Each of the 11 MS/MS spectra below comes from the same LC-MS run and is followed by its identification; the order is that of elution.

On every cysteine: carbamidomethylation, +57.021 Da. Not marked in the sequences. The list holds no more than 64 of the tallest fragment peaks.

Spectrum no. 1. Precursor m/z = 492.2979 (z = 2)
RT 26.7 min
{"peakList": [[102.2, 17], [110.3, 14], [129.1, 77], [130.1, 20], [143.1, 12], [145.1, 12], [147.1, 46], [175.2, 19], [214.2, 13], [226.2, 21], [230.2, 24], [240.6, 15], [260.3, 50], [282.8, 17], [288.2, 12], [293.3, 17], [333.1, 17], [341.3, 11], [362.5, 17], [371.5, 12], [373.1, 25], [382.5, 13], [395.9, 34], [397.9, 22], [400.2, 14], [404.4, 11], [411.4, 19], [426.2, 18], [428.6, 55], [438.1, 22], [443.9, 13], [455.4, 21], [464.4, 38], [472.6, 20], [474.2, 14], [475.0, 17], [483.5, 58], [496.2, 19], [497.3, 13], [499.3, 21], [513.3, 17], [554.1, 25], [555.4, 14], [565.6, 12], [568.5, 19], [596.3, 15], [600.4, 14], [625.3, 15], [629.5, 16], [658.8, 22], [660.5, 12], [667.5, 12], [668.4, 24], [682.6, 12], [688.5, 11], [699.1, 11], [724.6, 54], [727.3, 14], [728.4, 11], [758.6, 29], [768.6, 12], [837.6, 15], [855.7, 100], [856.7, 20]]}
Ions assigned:
* 147.1 = y1 +K
* 260.3 = y2 +L
* 472.6 = y4 +VL
* 758.6 = y7 +GND
* 855.7 = y8 +P
* 428.6 = y8²⁺
* 226.2 = b2 +KP
* 724.6 = b7
* 837.6 = b8 +L
* 129.1 = y1-H2O
* 483.5 = parent-H2O²⁺
* 856.7 = y8 13C
Potential peptides:
#1 KPGNDVLLK, probability 99%
Precursor error: +0.1 ppm

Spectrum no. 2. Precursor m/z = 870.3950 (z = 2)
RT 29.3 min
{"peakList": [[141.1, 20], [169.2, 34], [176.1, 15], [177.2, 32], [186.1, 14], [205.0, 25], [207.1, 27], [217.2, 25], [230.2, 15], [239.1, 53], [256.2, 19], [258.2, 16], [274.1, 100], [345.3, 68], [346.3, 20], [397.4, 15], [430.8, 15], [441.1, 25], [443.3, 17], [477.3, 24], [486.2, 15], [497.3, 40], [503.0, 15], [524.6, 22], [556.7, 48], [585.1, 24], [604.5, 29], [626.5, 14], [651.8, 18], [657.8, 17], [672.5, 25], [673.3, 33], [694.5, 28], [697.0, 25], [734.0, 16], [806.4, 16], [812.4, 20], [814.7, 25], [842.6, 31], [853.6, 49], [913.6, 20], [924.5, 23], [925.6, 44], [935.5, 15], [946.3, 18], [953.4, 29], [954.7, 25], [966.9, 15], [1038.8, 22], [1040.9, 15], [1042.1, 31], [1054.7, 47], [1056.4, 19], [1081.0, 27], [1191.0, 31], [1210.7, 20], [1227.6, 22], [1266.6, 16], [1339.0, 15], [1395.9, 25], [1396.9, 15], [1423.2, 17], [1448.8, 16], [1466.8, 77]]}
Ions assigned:
* 177.2 = y2 +AS
* 274.1 = y3 +P
* 345.3 = y4 +A
* 806.4 = y16²⁺
* 186.1 = b3 +GAG
* 1395.9 = b14
* 1466.8 = b15 +A
* 734.0 = b15²⁺
* 256.2 = y3-H2O
* 397.4 = b6-H2O
* 1448.8 = b15-H2O
* 486.2 = a7
Potential peptides:
#1 GAGGTAVHEEETQQAPAS, probability 90%
Precursor error: -0.2 ppm

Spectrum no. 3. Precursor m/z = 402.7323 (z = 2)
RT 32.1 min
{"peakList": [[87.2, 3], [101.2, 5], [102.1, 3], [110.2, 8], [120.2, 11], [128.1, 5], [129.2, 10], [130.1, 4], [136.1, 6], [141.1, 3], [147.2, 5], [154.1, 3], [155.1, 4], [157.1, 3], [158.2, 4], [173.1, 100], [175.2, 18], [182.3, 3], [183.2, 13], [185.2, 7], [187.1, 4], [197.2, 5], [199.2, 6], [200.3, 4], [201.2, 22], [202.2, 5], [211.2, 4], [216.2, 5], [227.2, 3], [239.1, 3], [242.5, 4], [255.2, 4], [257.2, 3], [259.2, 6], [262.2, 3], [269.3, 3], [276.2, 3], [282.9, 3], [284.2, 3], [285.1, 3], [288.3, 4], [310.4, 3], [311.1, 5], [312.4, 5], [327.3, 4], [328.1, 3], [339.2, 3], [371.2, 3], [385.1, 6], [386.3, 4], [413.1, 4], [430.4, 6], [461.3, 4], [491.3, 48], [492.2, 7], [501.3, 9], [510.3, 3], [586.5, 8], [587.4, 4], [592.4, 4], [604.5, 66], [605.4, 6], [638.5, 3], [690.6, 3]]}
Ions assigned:
* 175.2 = y1 +R
* 276.2 = y2 +T
* 491.3 = y4 +SQ
* 604.5 = y5 +L
* 201.2 = b2 +SL
* 259.2 = y2-NH3
* 586.5 = y5-H2O
* 183.2 = b2-H2O
* 173.1 = a2
* 501.3 = a5
* 492.2 = y4 13C
* 605.4 = y5 13C
Potential peptides:
#1 SLLSQTR, probability 90%
Precursor error: -0.1 ppm

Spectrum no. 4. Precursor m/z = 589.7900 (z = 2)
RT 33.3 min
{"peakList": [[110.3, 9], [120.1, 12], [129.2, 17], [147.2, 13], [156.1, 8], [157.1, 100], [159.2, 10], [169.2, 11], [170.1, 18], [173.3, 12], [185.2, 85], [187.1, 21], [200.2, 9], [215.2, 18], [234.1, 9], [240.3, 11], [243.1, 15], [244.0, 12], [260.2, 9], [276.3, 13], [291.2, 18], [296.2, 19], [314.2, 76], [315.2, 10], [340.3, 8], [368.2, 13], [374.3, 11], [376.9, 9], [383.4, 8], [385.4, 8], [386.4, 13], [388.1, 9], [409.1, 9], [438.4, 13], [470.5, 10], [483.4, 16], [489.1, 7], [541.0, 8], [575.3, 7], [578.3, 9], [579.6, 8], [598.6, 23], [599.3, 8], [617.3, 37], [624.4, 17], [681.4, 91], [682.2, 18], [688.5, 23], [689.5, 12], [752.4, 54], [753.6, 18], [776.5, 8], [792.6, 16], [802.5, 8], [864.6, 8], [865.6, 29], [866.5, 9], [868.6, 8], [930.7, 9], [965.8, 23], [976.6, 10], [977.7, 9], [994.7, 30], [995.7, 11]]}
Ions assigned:
* 147.2 = y1 +K
* 234.1 = y2 +S
* 291.2 = y3 +G
* 438.4 = y4 +M(ox)
* 624.4 = y6 +GE
* 681.4 = y7 +G
* 752.4 = y8 +A
* 376.9 = y8²⁺
* 865.6 = y9 +L
* 994.7 = y10 +E
* 185.2 = b2 +AI
* 314.2 = b3 +E
* 129.2 = y1-H2O
* 976.6 = y10-H2O
* 489.1 = y10-H2O²⁺
* 296.2 = b3-H2O
* 157.1 = a2
* 470.5 = a5
* 753.6 = y8 13C
* 866.5 = y9 13C
* 995.7 = y10 13C
Potential peptides:
#1 AIELAGGEM(ox)GSK, probability 99%
Precursor error: +0.5 ppm

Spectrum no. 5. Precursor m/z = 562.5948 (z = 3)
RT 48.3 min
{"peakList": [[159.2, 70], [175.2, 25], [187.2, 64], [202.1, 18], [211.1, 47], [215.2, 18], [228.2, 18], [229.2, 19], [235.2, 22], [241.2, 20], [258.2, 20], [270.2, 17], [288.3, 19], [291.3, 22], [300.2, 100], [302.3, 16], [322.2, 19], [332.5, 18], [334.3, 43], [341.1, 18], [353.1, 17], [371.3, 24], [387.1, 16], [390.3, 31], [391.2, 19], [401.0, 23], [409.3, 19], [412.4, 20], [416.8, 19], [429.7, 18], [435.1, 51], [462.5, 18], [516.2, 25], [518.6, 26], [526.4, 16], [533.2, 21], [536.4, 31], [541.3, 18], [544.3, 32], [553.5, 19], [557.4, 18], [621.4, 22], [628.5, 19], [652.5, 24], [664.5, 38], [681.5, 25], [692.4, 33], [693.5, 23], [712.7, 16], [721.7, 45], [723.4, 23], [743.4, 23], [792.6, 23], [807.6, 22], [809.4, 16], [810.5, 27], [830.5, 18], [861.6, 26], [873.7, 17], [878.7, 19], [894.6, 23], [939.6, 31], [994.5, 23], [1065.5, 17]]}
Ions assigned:
* 175.2 = y1 +R
* 322.2 = y2 +M(ox)
* 435.1 = y3 +I
* 621.4 = y4 +W
* 692.4 = y5 +A
* 894.6 = y7 +SD
* 258.2 = b2 +TR
* 211.1 = b3²⁺ +Y
* 536.4 = b4 +D
* 994.5 = b8
* 1065.5 = b9 +A
* 533.2 = b9²⁺
* 241.2 = b2-NH3
* 159.2 = imm W
Potential peptides:
#1 TRYDQQSDAWIM(ox)R, probability 99%
Precursor error: -0.1 ppm

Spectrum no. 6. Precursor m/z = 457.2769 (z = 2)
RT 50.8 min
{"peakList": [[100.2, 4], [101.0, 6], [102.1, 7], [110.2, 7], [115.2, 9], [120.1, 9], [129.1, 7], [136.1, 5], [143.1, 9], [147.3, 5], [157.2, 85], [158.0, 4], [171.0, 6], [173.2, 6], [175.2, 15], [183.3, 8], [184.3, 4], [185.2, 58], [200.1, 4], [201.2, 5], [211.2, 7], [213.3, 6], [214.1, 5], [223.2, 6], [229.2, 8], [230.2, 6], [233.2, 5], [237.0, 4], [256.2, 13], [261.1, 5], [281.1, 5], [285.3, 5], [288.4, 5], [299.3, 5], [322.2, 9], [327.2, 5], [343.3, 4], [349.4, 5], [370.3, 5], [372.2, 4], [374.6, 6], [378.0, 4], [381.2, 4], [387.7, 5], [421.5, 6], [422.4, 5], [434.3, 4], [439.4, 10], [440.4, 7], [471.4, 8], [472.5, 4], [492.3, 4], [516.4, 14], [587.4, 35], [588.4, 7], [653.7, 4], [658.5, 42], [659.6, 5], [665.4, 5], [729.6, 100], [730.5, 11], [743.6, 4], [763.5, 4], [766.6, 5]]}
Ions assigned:
* 175.2 = y1 +R
* 288.4 = y2 +L
* 516.4 = y4 +EV
* 587.4 = y5 +A
* 658.5 = y6 +A
* 729.6 = y7 +A
* 185.2 = b2 +AL
* 256.2 = b3 +A
* 327.2 = b4 +A
* 299.3 = a4
* 157.2 = a2 or y1-H2O
* 588.4 = y5 13C
* 659.6 = y6 13C
* 730.5 = y7 13C
Potential peptides:
#1 ALAAAEVLR, probability 99%
Precursor error: -0.0 ppm

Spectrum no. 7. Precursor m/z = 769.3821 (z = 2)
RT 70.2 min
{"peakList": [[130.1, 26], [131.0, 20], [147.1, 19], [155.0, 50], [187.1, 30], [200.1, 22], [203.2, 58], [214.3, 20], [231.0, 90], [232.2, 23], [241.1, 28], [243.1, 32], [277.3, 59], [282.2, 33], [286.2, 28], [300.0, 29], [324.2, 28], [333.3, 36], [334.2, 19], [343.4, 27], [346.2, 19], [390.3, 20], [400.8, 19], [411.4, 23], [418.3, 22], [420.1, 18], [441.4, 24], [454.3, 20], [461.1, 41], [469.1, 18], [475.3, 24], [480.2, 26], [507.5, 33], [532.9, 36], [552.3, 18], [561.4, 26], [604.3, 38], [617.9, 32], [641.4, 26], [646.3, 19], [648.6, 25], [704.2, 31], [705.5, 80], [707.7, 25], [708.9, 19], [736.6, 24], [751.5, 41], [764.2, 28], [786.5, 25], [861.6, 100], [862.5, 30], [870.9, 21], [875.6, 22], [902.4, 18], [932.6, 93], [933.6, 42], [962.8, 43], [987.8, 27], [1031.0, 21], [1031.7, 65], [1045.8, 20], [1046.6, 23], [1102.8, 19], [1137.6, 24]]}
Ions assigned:
* 147.1 = y1 +K
* 346.2 = y3 +QA
* 475.3 = y4 +E
* 604.3 = y5 +E
* 705.5 = y6 +T
* 861.6 = y8 +GV
* 932.6 = y9 +A
* 1031.7 = y10 +V
* 231.0 = b2 +VM
* 507.5 = b4 +FE
* 786.5 = y7-H2O
* 203.2 = a2
* 862.5 = y8 13C
* 933.6 = y9 13C
Potential peptides:
#1 VMFEVAGVTEEQAK, probability 99%
Precursor error: +0.2 ppm

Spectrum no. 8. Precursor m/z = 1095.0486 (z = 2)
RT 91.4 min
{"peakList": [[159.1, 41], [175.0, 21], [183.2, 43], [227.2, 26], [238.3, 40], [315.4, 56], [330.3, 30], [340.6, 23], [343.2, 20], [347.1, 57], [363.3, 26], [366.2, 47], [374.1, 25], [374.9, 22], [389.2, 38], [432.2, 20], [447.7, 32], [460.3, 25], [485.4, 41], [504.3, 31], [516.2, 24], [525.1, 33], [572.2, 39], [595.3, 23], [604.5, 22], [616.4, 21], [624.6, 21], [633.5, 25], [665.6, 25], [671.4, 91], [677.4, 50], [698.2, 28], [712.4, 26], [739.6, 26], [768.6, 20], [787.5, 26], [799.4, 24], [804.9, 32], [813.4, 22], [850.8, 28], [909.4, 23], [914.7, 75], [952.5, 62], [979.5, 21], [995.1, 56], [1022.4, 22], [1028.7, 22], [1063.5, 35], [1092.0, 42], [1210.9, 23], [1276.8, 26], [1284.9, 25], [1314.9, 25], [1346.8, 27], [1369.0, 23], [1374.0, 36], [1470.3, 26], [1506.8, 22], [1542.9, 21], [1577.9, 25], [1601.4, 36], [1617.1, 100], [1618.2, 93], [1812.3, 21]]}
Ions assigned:
* 175.0 = y1 +R
* 389.2 = y3 +TL
* 504.3 = y4 +D
* 914.7 = y8
* 1028.7 = y9 +N
* 1276.8 = y11 +TF
* 1617.1 = y14 +PEN
* 227.2 = b2 +LL
* 799.4 = b7
* 1618.2 = y14 13C
Potential peptides:
#1 LLAQM(ox)PENTFNPAELDTLR, probability 90%
Precursor error: -0.4 ppm

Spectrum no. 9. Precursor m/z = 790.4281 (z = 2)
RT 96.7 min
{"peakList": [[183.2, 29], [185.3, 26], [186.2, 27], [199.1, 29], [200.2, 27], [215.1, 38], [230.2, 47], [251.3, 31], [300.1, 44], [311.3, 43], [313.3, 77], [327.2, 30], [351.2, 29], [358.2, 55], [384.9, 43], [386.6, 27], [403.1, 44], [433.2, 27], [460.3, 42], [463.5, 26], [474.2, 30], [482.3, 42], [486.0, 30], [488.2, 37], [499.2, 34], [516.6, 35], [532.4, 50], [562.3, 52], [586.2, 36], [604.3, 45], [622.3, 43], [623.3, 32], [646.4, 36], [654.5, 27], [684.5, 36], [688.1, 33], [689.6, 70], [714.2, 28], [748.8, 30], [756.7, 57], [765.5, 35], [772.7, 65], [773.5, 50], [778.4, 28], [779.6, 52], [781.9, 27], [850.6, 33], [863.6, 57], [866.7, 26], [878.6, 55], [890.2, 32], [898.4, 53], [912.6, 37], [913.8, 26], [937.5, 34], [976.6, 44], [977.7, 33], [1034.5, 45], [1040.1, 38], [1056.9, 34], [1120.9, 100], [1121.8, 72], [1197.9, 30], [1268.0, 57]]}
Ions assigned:
* 622.3 = y6
* 863.6 = y8 +LQ
* 976.6 = y9 +I
* 185.3 = b2 +LA
* 313.3 = b3 +Q
* 460.3 = b4 +F
* 604.3 = b6 +SG
* 977.7 = y9 13C
Potential peptides:
#1 LAQFSGILQSLGM(ox)AK, probability 90%
Precursor error: -1.5 ppm

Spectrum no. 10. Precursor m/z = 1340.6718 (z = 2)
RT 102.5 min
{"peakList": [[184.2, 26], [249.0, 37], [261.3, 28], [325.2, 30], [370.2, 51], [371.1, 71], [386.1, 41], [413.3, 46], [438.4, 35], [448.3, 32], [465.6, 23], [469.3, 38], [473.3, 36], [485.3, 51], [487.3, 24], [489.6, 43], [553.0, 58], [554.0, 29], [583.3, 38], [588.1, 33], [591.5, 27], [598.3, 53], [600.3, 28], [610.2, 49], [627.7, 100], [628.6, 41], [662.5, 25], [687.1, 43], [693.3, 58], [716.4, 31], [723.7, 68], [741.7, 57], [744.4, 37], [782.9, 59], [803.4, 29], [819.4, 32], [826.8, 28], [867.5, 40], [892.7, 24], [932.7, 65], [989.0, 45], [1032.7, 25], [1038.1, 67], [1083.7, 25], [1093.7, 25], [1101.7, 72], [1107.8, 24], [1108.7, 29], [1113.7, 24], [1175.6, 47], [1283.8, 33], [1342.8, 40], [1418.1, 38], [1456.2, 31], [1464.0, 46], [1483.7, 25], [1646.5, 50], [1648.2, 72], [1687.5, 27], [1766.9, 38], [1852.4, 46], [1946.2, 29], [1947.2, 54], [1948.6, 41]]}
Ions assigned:
* 261.3 = y2 +NK
* 627.7 = y6
* 741.7 = y8 +GG
* 1101.7 = y11 +FNV
* 1946.2 = y19
* 487.3 = b5
* 723.7 = y8-H2O
* 1083.7 = y11-H2O
* 370.2 = b4-H2O
* 628.6 = y6 13C
Potential peptides:
#1 ANTTVTFPSQGDNFVFNVGGPVGLNK, probability 90%
Precursor error: -0.1 ppm

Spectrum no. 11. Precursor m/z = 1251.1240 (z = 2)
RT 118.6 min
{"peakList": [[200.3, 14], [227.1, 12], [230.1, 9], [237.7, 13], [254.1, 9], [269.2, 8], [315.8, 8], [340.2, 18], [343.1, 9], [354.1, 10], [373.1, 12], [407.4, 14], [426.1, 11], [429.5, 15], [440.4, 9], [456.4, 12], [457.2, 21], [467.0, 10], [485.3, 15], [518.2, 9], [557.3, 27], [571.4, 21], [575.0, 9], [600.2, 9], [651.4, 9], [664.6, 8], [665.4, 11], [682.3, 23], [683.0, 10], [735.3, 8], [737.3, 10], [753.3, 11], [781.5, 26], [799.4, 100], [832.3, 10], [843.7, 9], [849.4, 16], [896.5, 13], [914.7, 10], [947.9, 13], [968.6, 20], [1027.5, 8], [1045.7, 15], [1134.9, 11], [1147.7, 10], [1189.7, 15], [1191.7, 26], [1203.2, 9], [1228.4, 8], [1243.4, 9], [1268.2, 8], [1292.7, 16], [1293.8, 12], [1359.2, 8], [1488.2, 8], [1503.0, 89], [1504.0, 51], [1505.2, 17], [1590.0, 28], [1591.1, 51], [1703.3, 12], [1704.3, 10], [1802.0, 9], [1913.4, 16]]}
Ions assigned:
* 407.4 = y3 +FLK
* 1191.7 = y10
* 1292.7 = y11 +T
* 1503.0 = y13 +PL
* 1590.0 = y14 +S
* 1802.0 = y16 +VL
* 457.2 = b4
* 799.4 = b7 +DQV
* 440.4 = b4-NH3
* 781.5 = b7-H2O
* 1293.8 = y11 13C
* 1504.0 = y13 13C
Potential peptides:
#1 (ac)-TQGQDQVLSPLTTPDEVDQFLK, probability 90%
Precursor error: +0.1 ppm

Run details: Proteins were subjected to digestion with trypsin. Fragmentation = HCD. Low-resolution MS/MS; allow 0.5 m/z on fragment masses.